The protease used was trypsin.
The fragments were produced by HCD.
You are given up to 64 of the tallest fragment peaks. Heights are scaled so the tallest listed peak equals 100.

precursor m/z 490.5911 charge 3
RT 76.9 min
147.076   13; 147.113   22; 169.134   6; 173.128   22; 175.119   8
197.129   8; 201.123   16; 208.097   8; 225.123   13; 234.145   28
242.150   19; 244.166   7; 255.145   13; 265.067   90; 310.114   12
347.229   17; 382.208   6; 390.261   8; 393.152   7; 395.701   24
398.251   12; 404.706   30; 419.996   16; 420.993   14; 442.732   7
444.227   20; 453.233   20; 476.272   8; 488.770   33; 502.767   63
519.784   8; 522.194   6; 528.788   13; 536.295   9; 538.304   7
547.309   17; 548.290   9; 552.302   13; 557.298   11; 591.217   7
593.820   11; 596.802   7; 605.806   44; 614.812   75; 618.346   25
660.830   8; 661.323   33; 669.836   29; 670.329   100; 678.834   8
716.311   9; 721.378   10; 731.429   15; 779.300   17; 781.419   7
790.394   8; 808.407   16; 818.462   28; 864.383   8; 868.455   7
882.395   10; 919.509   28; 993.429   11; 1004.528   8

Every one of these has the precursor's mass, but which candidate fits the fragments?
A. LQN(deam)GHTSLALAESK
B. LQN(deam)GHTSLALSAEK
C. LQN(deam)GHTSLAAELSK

C, namely LQN(deam)GHTSLAAELSK. Matched b and y ions by option: 12 for A, 11 for B and 14 for C.

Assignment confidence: very strong, 99%
Ion assignments: 147.11 = y1, 173.13 = internal SL-CO, 201.12 = internal SL, 225.12 = b2-NH3, 234.15 = y2, 242.15 = b2, 310.11 = internal N(deam)GH, 347.23 = y3, 476.27 = y4, 519.78 = y10-H2O++, 528.79 = y10++, 547.31 = y5, 548.29 = y11-H2O++, 557.30 = y11++, 605.81 = y12-H2O++, 614.81 = y12++, 618.35 = y6, 669.84 = y13-H2O++, 670.33 = y13-NH3++, 678.83 = y13++, 731.43 = y7, 818.46 = y8, 919.51 = y9